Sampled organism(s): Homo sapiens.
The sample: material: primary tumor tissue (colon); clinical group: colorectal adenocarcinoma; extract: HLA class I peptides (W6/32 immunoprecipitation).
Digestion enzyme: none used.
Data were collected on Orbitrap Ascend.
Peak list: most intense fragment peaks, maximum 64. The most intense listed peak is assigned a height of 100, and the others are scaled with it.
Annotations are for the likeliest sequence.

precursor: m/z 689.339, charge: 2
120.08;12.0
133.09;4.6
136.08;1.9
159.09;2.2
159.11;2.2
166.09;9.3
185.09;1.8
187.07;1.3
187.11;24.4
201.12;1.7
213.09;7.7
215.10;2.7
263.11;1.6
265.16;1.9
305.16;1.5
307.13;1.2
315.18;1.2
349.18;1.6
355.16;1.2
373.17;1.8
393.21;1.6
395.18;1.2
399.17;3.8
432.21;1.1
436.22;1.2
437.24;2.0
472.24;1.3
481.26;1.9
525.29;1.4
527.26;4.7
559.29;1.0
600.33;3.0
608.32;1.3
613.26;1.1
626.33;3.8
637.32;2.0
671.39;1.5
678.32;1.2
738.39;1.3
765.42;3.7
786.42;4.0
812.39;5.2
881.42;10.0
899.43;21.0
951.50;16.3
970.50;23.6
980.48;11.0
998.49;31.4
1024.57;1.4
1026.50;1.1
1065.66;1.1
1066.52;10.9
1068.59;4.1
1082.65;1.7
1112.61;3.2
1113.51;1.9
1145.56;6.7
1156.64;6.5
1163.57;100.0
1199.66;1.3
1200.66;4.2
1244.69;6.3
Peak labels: 166.09: y1; 265.16: y2; 637.32: y6; 765.42: y7; 951.50: y8; 1066.52: y9; 1163.57: y10; 215.10: b2; 613.26: b5; 1026.50: b9; 1113.51: b10; 1145.56: y10-18; 187.11: a2; 998.49: a9; 185.09: PD-28 internal; 187.07: GE internal; 213.09: PD internal; 315.18: WK internal; 373.17: VGES internal; 399.17: PDW internal; 527.26: PDWK internal; 626.33: PDWKV internal; 120.08: imm. F; 159.09: imm. W
Proposed sequence: DVPDWKVGESVF - 99%
Mods: none
Calculated mass: 1376.6612 Da
Bonds covered: 8 of 11
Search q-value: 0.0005
Protein: NADH dehydrogenase [ubiquinone] 1 alpha subcomplex subunit 13 (NDUFA13, Q9P0J0)
Position in protein: 100-111
Species: Homo sapiens
Precursor neutral mass: 1376.663 Da
Stretches of unproven order: D1-V2, V7-E9